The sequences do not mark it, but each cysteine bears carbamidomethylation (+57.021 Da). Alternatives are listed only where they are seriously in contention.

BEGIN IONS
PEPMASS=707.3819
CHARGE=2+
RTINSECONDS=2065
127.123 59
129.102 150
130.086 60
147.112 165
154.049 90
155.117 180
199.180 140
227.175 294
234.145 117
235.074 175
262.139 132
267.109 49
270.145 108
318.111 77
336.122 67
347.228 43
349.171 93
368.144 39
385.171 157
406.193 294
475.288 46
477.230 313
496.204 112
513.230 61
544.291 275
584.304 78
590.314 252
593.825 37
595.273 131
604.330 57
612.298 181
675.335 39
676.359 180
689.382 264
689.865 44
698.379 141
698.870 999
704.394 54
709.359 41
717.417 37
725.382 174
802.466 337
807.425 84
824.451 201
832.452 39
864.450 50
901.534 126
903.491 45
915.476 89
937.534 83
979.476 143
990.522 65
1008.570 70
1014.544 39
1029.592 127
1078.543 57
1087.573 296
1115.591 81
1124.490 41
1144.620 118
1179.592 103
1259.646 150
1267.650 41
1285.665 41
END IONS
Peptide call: (+26)-KDDQVIVLAGSDK [highly likely, 90%]
Modified residues: an acetaldehyde adduct on the N-terminus | Theoretical neutral mass: 1412.7511 Da | Bonds covered: 12 of 12 | Taxon: Prevotella intermedia | Precursor neutral mass: 1412.749 Da | Order taken from the database: none
Assignments: 698.870 precursor-NH3(2+), 802.466 y8, 477.230 y5, 406.193 y4, 689.382 y7, 590.314 y6, 824.451 b7, 612.298 b5, 155.117 b1, 725.382 b6, 147.112 y1, 385.171 b3, 1259.646 y12, 129.102 y1-H2O, 698.379 precursor-H2O(2+), 262.139 y2, 595.273 b5-NH3, 1029.592 y10, 901.534 y9, 1144.620 y11, 496.204 b4-NH3, 270.145 b2, 349.171 y3, 807.425 b7-NH3, 937.534 b8, 584.304 a5, 1008.570 b9, 513.230 b4, 130.086 y1-NH3, 127.123 a1, 1267.650 b12, 368.144 b3-NH3

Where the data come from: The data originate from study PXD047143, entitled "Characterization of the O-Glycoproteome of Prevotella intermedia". The sample comes from Prevotella intermedia ATCC 25611 = DSM 20706. Recorded for this sample: strain: ATCC 25611. Protease: trypsin. Mass spectrometer used: Orbitrap Fusion Lumos.